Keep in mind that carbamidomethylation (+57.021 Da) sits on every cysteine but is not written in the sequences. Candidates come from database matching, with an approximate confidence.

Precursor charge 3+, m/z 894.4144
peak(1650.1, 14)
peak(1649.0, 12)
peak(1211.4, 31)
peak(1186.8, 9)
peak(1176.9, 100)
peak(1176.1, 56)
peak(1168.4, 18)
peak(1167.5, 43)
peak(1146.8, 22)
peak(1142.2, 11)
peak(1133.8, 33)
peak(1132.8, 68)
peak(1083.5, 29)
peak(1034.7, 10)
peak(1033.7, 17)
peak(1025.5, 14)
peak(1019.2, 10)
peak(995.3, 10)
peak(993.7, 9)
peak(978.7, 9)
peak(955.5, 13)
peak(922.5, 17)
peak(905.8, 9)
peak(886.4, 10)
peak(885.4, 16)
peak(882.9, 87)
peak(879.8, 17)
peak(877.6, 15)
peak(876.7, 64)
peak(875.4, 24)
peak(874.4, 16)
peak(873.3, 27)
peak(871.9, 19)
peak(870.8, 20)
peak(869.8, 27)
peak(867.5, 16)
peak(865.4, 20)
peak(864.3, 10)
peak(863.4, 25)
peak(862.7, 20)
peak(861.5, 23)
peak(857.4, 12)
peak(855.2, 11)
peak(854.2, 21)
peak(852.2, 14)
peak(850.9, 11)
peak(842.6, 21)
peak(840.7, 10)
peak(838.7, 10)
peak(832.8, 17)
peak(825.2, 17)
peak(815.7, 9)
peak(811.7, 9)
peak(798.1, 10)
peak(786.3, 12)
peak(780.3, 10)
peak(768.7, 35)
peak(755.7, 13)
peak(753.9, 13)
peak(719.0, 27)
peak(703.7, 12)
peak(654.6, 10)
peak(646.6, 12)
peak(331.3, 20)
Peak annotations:
ion	m/z
y3 +SPK	331.3
y6 +EVS	646.6
y20²⁺	1176.9
b8	922.5
b11²⁺ +QQE	654.6
b12²⁺ +E	719.0
b13²⁺ +V	768.7
b14²⁺ +I	825.2
b18²⁺	1083.5
b19²⁺ +V	1132.8
b20²⁺ +S	1176.1
Match: [+42.0106]-ATDHAQQQQQEEVIEEEEVSSPK
Estimated confidence: high, 90%
PTMs: acetylation on the N-terminus
Calculated mass: 2680.2100 Da
Share of listed intensity explained: 29%
Backbone bonds with an ion: 10 of 22
Species: Selaginella moellendorffii

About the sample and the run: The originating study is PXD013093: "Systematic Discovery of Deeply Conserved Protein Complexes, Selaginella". This one is from Selaginella moellendorffii. Experimental condition: run type: fraction series; material: green tissue; extract: native protein extract, size exclusion chromatography; fraction: SEC fraction 30. Proteins were proteolysed with trypsin. The experiment used Orbitrap Fusion Lumos as its mass spectrometer. The fragment scans are low resolution (about ±0.5 m/z).